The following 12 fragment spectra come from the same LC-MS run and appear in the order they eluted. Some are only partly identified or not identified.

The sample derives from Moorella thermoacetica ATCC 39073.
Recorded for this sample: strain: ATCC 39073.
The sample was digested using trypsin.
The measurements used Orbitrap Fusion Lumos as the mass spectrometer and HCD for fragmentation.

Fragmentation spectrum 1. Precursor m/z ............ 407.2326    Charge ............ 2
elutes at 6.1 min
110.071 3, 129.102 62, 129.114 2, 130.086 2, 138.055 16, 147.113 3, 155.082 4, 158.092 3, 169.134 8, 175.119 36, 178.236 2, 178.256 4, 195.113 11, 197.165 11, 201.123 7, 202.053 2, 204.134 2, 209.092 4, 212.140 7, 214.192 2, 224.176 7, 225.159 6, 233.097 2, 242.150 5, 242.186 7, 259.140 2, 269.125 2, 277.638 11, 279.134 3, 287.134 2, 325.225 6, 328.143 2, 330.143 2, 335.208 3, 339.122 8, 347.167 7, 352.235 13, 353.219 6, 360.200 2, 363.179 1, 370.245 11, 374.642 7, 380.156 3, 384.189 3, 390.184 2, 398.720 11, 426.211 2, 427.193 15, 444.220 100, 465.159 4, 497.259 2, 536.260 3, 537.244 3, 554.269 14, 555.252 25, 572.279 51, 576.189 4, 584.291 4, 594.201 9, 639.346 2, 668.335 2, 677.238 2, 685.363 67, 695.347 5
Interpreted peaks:
mz,ion
129.114,imm R
155.082,internal PG
158.092,y1-NH3+
175.119,y1+
214.192,a2+
224.176,b2-H2O+
225.159,b2-NH3+
242.150,internal LQ
242.186,b2+
277.638,y5-H2O++
330.143,y3-NH3+
347.167,y3+
352.235,b3-H2O+
353.219,b3-NH3+
370.245,b3+
398.720,precursor-NH3++
426.211,y4-H2O+
427.193,y4-NH3+
444.220,y4+
554.269,y5-H2O+
555.252,y5-NH3+
572.279,y5+
639.346,b6+
668.335,y6-NH3+
685.363,y6+
Peptide call: KLQPGDR
Assignment confidence: secure, 99%
Mods: none | Calculated mass: 812.4505 Da | Taxon: Neomoorella thermoacetica | Stretches of unproven order: G5-D6

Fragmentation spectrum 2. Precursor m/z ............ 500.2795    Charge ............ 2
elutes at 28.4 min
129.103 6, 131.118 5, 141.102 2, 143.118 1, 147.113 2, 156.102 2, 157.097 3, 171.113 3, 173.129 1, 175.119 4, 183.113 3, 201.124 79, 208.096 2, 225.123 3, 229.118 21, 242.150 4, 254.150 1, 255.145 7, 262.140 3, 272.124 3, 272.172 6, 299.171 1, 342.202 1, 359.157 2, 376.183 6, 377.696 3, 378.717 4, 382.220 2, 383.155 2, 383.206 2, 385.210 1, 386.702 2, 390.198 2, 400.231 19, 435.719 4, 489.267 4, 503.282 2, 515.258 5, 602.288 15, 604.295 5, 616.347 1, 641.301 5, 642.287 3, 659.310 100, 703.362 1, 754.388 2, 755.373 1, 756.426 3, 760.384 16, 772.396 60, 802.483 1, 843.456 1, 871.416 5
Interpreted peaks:
mz,ion
129.103,a2+
147.113,y1+
157.097,b2+
262.140,y2+
378.717,y8++
390.198,y4+
503.282,y5+
756.426,y8+
843.456,y9+
Peptide call: GVSPGVLGADK
Assignment confidence: probable, 90%
Mods: none | Calculated mass: 998.5397 Da | Taxon: Moorella thermoacetica | Stretches of unproven order: G1-V2, P4-V6, G8-A9
Probably mixed in: DIIGSDQPR, charge 2, m/z 500.76; its peaks: y1+ 175.119, b2+ 229.118, y2+ 272.172, b3+ 342.202, y3+ 400.231, y4+ 515.258, y5+ 602.288, y6+ 659.310, y7+ 772.396

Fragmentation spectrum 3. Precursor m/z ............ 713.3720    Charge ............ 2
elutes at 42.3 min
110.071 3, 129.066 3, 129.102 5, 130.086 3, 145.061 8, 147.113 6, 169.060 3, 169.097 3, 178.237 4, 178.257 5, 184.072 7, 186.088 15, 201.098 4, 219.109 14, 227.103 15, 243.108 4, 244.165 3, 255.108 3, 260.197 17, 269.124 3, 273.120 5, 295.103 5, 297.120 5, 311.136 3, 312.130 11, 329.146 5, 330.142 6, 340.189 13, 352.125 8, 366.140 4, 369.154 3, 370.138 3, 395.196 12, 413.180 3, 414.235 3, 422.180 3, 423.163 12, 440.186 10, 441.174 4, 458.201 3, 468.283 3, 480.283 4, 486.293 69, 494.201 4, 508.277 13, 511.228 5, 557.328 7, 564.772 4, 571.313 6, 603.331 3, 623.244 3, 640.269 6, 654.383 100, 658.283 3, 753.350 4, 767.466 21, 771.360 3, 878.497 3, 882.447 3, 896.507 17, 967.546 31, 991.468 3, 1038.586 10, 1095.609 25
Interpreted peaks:
mz,ion
129.066,internal GA
129.102,y1-H2O+
130.086,y1-NH3+
145.061,b2+
147.113,y1+
169.097,internal PA
184.072,b3-H2O+
186.088,internal GQ
227.103,internal PE
243.108,internal GQG
255.108,internal SGQ-H2O
260.197,y2+
273.120,internal SGQ
312.130,b4-H2O+
329.146,internal GAAE
330.142,b4+
340.189,internal EIP
369.154,b5-H2O+
370.138,b5-NH3+
395.196,internal PAPE
440.186,b6-H2O+
441.174,b6-NH3+
458.201,b6+
468.283,y4-H2O+
486.293,y4+
508.277,internal PAPEI
511.228,b7-H2O+
557.328,y5+
603.331,y12-H2O++
640.269,b8-H2O+
654.383,y6+
658.283,b8+
753.350,b9-H2O+
767.466,y7+
771.360,b9+
878.497,y8-H2O+
896.507,y8+
967.546,y9+
1038.586,y10+
1095.609,y11+
Peptide call: GSGQGAAEIPAPEIK via the M+1 peak
Assignment confidence: probable, 90%
Mods: none | Calculated mass: 1423.7307 Da | Stretches of unproven order: G1-S2, G3-Q4, P12-E13

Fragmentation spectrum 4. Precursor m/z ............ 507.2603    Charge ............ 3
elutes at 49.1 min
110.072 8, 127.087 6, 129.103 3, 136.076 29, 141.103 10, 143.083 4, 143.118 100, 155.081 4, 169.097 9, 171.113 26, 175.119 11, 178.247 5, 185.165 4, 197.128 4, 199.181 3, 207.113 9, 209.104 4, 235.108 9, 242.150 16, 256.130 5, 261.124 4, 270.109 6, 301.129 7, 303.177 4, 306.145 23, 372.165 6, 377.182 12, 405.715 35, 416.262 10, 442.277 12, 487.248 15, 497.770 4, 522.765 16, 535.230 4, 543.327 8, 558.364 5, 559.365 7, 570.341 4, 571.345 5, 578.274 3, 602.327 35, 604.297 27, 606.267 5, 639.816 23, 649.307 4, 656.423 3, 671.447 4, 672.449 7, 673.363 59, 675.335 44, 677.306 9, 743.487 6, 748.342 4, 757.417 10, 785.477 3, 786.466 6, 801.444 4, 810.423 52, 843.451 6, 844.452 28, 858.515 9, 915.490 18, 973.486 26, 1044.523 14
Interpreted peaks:
mz,ion
110.072,imm H
136.076,imm Y
143.083,internal AA
143.118,a2+
171.113,b2+
175.119,y1+
207.113,internal AY-CO
209.104,internal HA
235.108,internal AY
242.150,b3+
301.129,internal YH
303.177,y3+
306.145,internal AAY
372.165,internal AYH
377.182,internal AAYA
405.715,y8++
416.262,y4+
487.248,y9++
522.765,y10++
535.230,internal YAYH
602.327,y6+
604.297,y11++
639.816,y12++
673.363,y7+
675.335,y13++
810.423,y8+
973.486,y9+
1044.523,y10+
Peptide call: GIAAYAYHAGELGAR
Assignment confidence: secure, 99%
Mods: none | Calculated mass: 1518.7579 Da | Stretches of unproven order: G1-I2, G10-E11, G13-A14

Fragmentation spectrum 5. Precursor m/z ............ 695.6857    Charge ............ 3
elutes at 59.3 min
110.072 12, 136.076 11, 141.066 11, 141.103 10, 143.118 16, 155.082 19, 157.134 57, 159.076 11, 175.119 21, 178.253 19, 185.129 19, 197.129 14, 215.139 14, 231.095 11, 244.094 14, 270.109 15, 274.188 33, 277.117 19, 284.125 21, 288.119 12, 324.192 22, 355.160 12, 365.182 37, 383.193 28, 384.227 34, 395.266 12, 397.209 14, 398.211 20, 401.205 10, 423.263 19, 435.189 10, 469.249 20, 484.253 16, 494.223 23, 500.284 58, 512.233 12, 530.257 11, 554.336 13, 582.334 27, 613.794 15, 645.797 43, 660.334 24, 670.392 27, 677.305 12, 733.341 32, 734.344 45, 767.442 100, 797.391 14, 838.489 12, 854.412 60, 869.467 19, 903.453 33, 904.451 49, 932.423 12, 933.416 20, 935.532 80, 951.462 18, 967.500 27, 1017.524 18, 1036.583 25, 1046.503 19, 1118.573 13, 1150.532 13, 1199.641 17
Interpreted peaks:
mz,ion
110.072,imm H
136.076,imm Y
157.134,a2+
175.119,y1+
185.129,b2+
274.188,y2+
384.227,y7++
397.209,internal GLPE
435.189,b8-NH3++
500.284,y4+
660.334,y12-NH3++
670.392,y6+
767.442,y7+
838.489,y8+
935.532,y9+
1036.583,y10+
1150.532,b10+
1199.641,y11+
Peptide call: ALNEGYTHYTPAPGLPEVR
Assignment confidence: secure, 99%
Mods: none | Calculated mass: 2084.0327 Da | Stretches of unproven order: A1-L2, N3-H8, G14-L15, P16-E17

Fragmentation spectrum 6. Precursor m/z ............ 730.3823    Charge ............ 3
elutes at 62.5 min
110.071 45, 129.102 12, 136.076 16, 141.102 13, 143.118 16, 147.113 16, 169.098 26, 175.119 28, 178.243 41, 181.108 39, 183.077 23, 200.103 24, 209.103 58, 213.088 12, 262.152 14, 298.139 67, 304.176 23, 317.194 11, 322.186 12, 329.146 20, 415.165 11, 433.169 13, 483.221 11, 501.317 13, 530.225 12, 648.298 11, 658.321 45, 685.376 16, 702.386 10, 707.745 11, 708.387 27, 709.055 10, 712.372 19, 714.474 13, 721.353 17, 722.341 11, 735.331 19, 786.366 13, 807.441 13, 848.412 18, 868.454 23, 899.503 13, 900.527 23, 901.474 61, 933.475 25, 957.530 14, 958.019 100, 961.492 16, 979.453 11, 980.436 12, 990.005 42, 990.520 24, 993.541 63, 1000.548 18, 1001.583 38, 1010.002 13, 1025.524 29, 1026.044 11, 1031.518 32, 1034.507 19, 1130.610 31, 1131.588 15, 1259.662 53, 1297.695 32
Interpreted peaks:
mz,ion
110.071,imm H
143.118,a2+
175.119,y1+
658.321,y6+
702.386,b14++
786.366,y7+
868.454,y16++
961.492,y18++
1010.002,y19++
1297.695,y12+
Peptide call: GLPDASITHPSITIQPADEAR
Assignment confidence: probable, 90%
Mods: none | Calculated mass: 2188.1124 Da | Stretches of unproven order: G1-L2, D4-A5, S6-H9, P10-I14, P16-A20

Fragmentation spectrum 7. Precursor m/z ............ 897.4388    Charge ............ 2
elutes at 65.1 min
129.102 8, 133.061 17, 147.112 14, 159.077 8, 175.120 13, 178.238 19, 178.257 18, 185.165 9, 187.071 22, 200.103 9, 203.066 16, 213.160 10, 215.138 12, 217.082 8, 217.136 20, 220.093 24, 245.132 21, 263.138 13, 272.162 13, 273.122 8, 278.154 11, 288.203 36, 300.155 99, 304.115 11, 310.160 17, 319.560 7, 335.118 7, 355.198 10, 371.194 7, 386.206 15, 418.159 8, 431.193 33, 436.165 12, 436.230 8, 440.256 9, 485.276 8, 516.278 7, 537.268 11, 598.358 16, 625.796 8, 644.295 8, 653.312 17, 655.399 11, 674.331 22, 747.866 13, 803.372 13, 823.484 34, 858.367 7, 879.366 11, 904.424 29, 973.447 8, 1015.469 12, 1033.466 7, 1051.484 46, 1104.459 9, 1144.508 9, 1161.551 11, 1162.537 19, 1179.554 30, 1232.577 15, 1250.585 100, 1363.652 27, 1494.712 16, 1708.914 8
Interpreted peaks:
mz,ion
129.102,y1-H2O+
147.112,y1+
159.077,a2+
187.071,b2+
200.103,internal AQ
217.136,internal IM-CO
245.132,internal IM
272.162,a3+
278.154,y2+
300.155,b3+
431.193,b4+
436.230,y4+
537.268,y5+
625.796,y11++
674.331,y6+
747.866,y13++
803.372,y7+
904.424,y8+
1033.466,y9-H2O+
1051.484,y9+
1161.551,y10-H2O+
1162.537,y10-NH3+
1179.554,y10+
1232.577,y11-H2O+
1250.585,y11+
1363.652,y12+
1494.712,y13+
Peptide call: GEIMIAQFTEHTSAMK
Assignment confidence: probable, 90%
Mods: none | Calculated mass: 1792.8488 Da | Taxon: Moorella thermoacetica | Stretches of unproven order: G1-E2, S13-A14

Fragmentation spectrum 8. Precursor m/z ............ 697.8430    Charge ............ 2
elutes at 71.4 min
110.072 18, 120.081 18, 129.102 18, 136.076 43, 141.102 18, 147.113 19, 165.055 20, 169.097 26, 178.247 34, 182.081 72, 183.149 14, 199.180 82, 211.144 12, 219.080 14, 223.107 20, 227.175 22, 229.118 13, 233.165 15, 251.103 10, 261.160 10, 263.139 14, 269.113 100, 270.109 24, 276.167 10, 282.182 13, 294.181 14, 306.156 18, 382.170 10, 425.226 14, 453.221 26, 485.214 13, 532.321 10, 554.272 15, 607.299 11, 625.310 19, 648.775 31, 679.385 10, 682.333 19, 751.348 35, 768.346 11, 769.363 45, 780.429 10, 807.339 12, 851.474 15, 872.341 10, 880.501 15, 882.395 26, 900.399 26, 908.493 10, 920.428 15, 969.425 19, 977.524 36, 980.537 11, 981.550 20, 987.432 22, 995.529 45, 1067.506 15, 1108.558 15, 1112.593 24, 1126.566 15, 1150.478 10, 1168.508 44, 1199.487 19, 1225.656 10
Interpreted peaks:
mz,ion
120.081,imm F
229.118,b2+
276.167,y2+
807.339,y7+
920.428,y8+
1067.506,y9+
Peptide call: IDVFLDTEADTR
Assignment confidence: probable, 90%
Mods: none | Calculated mass: 1393.6725 Da | Stretches of unproven order: I1-D2, D6-D10, T11-R12

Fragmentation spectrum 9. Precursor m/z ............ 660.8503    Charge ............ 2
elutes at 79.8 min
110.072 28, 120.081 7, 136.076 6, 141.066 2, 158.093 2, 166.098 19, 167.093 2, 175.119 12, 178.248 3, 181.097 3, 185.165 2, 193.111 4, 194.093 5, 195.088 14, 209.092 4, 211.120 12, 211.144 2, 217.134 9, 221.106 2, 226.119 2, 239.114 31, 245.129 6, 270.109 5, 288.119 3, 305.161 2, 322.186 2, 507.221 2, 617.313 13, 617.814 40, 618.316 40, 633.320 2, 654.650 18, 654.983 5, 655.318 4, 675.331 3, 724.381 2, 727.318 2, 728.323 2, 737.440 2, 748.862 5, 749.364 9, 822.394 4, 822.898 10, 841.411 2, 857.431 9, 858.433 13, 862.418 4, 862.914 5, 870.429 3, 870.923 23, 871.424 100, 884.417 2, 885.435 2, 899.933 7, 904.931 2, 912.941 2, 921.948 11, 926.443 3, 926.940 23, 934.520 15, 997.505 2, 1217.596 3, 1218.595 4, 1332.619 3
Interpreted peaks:
mz,ion
136.076,imm Y
141.066,b2-H2O+
158.093,y1-NH3+
175.119,y1+
270.109,b3-H2O+
288.119,b3+
724.381,y6+
934.520,y8+
Peptide call: ASEVPLMLAAYR
Assignment confidence: probable, 90%
Mods: none | Calculated mass: 1319.6908 Da | Stretches of unproven order: A1-E3, P5-L6, M7-Y11

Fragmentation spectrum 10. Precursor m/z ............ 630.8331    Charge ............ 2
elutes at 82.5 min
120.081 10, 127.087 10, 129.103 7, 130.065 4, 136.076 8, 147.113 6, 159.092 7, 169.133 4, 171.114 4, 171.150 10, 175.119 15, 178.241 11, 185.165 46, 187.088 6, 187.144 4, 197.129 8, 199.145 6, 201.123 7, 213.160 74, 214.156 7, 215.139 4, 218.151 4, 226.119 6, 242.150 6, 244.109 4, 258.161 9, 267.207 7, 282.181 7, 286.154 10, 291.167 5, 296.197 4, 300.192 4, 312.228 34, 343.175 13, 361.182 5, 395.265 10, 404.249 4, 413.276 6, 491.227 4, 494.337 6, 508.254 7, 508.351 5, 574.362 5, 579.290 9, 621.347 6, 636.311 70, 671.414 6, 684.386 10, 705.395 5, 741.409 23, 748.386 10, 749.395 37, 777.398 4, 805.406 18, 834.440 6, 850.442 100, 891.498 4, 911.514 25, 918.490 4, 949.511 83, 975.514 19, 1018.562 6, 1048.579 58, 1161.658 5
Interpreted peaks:
mz,ion
159.092,imm W
175.119,y1+
258.161,a2+
286.154,b2+
343.175,b3+
684.386,y6-CH4SO+
741.409,y7-CH4SO+
748.386,y6+
805.406,y7+
911.514,y9-CH4SO+
918.490,y8+
975.514,y9+
Peptide call: VWGIGPVVM[+15.9949]MR
Assignment confidence: uncertain, 50%
Could also be: VWGIGPVVMM[+15.9949]R (outside chance, 35%)
Probably mixed in: VLVVTIGAFGER, charge 2, m/z 630.87; its peaks: b2+ 213.160, b3+ 312.228, y3+ 361.182, y4+ 508.254, y5+ 579.290, y6+ 636.311, y7+ 749.395, y8+ 850.442, y9+ 949.511, y10+ 1048.579, y11+ 1161.658

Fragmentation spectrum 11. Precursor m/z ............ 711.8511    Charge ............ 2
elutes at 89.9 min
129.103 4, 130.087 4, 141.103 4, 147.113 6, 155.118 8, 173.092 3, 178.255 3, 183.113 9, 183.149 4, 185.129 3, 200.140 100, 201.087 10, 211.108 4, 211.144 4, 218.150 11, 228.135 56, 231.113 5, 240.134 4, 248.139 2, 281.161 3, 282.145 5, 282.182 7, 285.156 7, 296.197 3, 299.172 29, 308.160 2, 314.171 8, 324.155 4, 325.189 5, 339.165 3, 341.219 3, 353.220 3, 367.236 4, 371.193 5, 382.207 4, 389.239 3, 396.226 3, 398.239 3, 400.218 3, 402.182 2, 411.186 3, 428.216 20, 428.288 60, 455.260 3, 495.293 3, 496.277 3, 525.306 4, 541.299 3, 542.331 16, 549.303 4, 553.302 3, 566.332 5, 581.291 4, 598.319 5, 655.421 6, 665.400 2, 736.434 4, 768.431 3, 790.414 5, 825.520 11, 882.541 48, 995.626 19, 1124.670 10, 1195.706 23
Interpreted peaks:
mz,ion
129.103,y1-H2O+
130.087,y1-NH3+
147.113,y1+
248.139,a2+
389.239,y3+
790.414,y6+
Peptide call: QFEDIC[+57.0215]QLLEK
Assignment confidence: probable, 90%
Mods: carbamidomethylation on C6 | Calculated mass: 1421.6861 Da | Stretches of unproven order: Q1-I5, C6-L8, L9-E10
Probably mixed in: NIAELGIGLNPLAK, charge 2, m/z 711.92; its peaks: y2+ 218.150, b2+ 228.135, b3+ 299.172, b4+ 428.216, y4+ 428.288, b5+ 541.299, y5+ 542.331, b6+ 598.319, y8+ 825.520, y9+ 882.541, y10+ 995.626, y11+ 1124.670, y12+ 1195.706

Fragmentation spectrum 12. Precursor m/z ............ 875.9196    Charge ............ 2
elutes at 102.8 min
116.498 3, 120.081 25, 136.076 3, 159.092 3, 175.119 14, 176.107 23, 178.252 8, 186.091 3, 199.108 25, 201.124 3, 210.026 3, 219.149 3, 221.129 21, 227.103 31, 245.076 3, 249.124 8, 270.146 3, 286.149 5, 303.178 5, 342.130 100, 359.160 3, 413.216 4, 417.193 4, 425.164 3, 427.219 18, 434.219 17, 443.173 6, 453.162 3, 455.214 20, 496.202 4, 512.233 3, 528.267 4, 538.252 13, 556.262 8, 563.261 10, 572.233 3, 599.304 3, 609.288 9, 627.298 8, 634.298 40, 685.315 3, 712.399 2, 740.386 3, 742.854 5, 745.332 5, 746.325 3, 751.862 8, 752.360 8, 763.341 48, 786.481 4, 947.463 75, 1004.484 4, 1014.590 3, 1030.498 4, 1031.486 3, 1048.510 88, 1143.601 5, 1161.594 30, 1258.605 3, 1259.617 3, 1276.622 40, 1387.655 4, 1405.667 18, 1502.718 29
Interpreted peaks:
mz,ion
120.081,imm F
175.119,y1+
199.108,internal TP
221.129,a2+
227.103,internal PE
245.076,internal ED
249.124,b2+
286.149,y2-NH3+
303.178,y2+
342.130,internal PED
417.193,y3-NH3+
434.219,y3+
455.214,internal PEDL
556.262,internal PEDLT
563.261,y4+
572.233,b5-H2O+
627.298,internal PEDLTA
634.298,y5+
685.315,b6-H2O+
742.854,y13-H2O++
745.332,y6-H2O+
751.862,y13++
752.360,y13++ isotope
763.341,y6+
947.463,y8+
1030.498,y9-H2O+
1031.486,y9-NH3+
1048.510,y9+
1161.594,y10+
1258.605,y11-H2O+
1259.617,y11-H2O+ isotope
1276.622,y11+
1387.655,y12-H2O+
1405.667,y12+
1502.718,y13+
Peptide call: FTPEDLTALEAEMQR
Assignment confidence: secure, 99%
Mods: none | Calculated mass: 1749.8244 Da | Stretches of unproven order: F1-T2, A8-L9